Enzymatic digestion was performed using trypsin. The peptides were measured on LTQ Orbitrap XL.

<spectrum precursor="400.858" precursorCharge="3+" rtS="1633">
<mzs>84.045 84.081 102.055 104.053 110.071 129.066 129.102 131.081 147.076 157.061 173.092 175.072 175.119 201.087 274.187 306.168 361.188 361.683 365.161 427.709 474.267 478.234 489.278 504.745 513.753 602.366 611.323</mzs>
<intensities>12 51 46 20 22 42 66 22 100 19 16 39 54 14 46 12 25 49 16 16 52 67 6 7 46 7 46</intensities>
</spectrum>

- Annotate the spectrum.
  y1 +R (175.119), y2 +V (274.187), y4 +AE (474.267), y5 +H (611.323), y5 2+ (306.168), y7 2+ +DQ (427.709), y8 2+ +T (478.234), y9 2+ +A (513.753), b2 +SS (175.072), y6-H2O 2+ (361.188), y6-NH3 2+ (361.683), y9-H2O 2+ (504.745), b2-H2O (157.061), a2 (147.076), internal-AT (173.092), internal-AE (201.087), immonium E-H2O (84.045), immonium E (102.055), immonium H (110.071)

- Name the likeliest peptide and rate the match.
  1) SSATDQHAEVR, 99%

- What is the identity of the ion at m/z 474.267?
  m/z 474.267 is identified as y4, representing the last 4 residues (AEVR), charge 1+.